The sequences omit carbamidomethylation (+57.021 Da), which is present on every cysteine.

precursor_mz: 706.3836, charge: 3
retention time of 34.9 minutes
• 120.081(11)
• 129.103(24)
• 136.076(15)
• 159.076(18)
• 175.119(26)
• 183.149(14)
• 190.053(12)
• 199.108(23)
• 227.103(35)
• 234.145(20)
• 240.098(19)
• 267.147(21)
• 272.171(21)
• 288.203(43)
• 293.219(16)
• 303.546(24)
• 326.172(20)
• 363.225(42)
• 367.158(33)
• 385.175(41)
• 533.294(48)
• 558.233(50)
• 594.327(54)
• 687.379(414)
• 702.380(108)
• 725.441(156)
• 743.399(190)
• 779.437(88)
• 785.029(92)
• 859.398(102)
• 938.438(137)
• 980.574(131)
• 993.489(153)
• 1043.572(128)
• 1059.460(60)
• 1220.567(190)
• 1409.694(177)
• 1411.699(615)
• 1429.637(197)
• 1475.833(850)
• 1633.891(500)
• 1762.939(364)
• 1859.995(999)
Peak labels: y(1) 175.119, y(2) 272.171, y(6) 725.441, y(6)++ 363.225, y(9)++ 533.294, y(13) 1475.833, y(15) 1633.891, y(16) 1762.939, y(17) 1859.995, b(2) 159.076, TP internal 199.108, PE internal 227.103, VPE internal 326.172
Potential peptides: {"TGVPEGTPIVTPQDLPSRPR": "strong"}
Modified residues: none
Formula: C92H153N27O30
Precursor error: +0.6 ppm
Share of listed intensity explained: 49%
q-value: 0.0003
Precursor neutral mass: 2116.129 Da
Stretches of unproven order: T1-G2, G6-T7, P8-T11, P12-D14, L15-R18

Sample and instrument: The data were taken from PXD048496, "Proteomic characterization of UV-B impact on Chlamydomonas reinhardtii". The origin of the sample is Chlamydomonas reinhardtii. Experimental condition: material: cells, membrane-enriched pellet; treatment: control (UV-B blocked); time: 16 h; medium: High Salt Medium. Enzyme: trypsin. Spectrometer: Q Exactive HF.